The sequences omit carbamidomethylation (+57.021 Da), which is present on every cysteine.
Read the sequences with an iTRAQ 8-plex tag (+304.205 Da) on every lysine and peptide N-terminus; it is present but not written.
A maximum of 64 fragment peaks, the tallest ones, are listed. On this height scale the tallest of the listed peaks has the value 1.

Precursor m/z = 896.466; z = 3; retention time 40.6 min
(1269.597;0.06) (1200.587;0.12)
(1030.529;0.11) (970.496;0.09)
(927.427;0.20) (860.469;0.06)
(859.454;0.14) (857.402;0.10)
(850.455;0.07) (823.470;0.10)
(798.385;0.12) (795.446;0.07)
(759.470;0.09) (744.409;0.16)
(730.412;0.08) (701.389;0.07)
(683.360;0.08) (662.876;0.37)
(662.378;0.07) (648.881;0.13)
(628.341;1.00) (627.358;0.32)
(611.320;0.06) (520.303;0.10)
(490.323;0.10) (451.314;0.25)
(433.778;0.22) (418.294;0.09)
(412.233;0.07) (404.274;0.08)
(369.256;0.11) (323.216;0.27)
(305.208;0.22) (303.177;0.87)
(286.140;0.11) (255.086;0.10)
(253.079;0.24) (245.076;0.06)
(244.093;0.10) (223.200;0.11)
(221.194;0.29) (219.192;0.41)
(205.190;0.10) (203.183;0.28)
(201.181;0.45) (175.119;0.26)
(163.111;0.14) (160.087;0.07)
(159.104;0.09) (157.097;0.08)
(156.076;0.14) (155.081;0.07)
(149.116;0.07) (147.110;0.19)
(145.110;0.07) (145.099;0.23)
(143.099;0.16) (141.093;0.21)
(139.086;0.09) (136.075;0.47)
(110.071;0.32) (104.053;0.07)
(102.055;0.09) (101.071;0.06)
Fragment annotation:
| m/z | ion |
|---|---|
| 175.119 | y1 |
| 303.177 | y2 |
| 628.341 | y5 |
| 857.402 | y7 |
| 970.496 | y8 |
| 1200.587 | y10 |
| 369.256 | b1^2+ |
| 433.778 | b2^2+ |
| 490.323 | b3^2+ |
| 627.358 | b5^2+ |
| 662.876 | b6^2+ |
| 744.409 | b7^2+ |
| 859.454 | b9^2+ |
| 1030.529 | b12^2+ |
| 611.320 | y5-NH3 |
| 850.455 | b9-H2O^2+ |
| 244.093 | int. DQ |
| 101.071 | immonium Q |
| 102.055 | immonium E |
| 136.075 | immonium Y |
Candidate peptides: {"KEICNAYTELNDPLDQR": "99%"}
Elemental formula: C101[13C]14H187N31[15N]2O38S | Matched intensity: 43% | Bond coverage: 11 of 16 | Protein: Lysine--tRNA ligase (C7M84_017524, A0A3R7QE51) | Taxon: Penaeus vannamei

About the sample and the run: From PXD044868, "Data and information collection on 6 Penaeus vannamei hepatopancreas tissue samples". The sample under study is from Penaeus vannamei. Cleaved with trypsin. Instrument: Q Exactive HF.